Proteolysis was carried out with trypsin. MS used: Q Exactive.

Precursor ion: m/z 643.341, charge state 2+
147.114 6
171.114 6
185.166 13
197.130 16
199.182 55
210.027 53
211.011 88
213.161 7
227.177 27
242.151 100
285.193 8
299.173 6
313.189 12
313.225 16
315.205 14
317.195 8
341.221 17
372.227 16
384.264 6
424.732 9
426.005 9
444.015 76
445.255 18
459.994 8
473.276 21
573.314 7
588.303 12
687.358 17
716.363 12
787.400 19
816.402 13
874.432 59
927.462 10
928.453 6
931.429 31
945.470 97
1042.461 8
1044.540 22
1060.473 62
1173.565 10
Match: GALVASAQDTGPAK
How sure: high
Next best: none
Modified residues: none
Explained intensity: 45%
Cleavages seen: 10 of 13
Measured neutral mass: 1284.667 Da
Residues whose order the peaks leave open: G1-L3, P12-A13
Fragment annotation:
147.114 6 y1
171.114 6 int. VA
185.166 13 int. LV-CO
197.130 16 unknown
199.182 55 unknown
210.027 53 unknown
211.011 88 unknown
213.161 7 int. LV
227.177 27 unknown
242.151 100 b3
285.193 8 unknown
299.173 6 unknown
313.189 12 unknown
313.225 16 a4
315.205 14 y3
317.195 8 unknown
341.221 17 b4
372.227 16 y4
384.264 6 unknown
424.732 9 unknown
426.005 9 unknown
444.015 76 unknown
445.255 18 unknown
459.994 8 unknown
473.276 21 y5
573.314 7 unknown
588.303 12 y6
687.358 17 unknown
716.363 12 y7
787.400 19 y8
816.402 13 unknown
874.432 59 y9
927.462 10 y10-H2O
928.453 6 unknown
931.429 31 unknown
945.470 97 y10
1042.461 8 unknown
1044.540 22 y11
1060.473 62 unknown
1173.565 10 unknown